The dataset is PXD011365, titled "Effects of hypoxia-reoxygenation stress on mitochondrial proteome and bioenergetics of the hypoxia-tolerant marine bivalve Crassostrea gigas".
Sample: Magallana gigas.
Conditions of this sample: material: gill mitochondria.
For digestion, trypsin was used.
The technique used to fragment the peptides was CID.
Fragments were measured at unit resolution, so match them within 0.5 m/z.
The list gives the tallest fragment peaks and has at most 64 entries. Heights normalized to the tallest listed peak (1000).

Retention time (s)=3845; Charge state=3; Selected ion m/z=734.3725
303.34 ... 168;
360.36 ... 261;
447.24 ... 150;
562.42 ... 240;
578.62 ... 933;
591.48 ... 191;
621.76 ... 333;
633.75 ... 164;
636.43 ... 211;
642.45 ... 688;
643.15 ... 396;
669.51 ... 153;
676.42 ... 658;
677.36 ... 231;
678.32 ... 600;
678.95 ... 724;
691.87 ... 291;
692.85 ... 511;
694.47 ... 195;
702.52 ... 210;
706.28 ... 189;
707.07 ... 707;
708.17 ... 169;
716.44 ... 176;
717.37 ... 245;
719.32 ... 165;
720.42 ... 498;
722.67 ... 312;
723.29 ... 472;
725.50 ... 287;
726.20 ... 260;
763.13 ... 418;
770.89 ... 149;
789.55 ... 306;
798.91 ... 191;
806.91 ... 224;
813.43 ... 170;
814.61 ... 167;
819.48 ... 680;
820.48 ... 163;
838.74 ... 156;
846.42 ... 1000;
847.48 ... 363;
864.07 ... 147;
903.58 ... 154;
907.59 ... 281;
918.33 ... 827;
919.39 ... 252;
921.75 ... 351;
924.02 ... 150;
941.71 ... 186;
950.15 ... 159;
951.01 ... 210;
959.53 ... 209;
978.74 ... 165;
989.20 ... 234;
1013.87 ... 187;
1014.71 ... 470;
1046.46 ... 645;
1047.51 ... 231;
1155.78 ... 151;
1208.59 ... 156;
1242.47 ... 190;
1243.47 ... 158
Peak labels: 303.34 is y3; 360.36 is y4; 447.24 is y5; 562.42 is y6; 578.62 is y12^2; 621.76 is b12^2; 642.45 is y14^2; 669.51 is b13-18^2; 676.42 is y7; 677.36 is y7+i; 678.32 is b13^2; 691.87 is y15^2; 706.28 is b6; 707.07 is b14^2; 789.55 is y8; 819.48 is b7; 846.42 is y9; 847.48 is y9+i; 918.33 is b8; 919.39 is b8+i; 921.75 is b18^2; 950.15 is b19^2; 959.53 is y10; 978.74 is b20^2; 1046.46 is b10; 1047.51 is b10+i; 1155.78 is y12
Match: IM[Oxidation]DQAMLVGAPVIGLNDSGGAR (60%); else IMDQAM[Oxidation]LVGAPVIGLNDSGGAR (40%)
Too few site-determining ions to place the modification firmly.
Precursor neutral mass: 2200.096 Da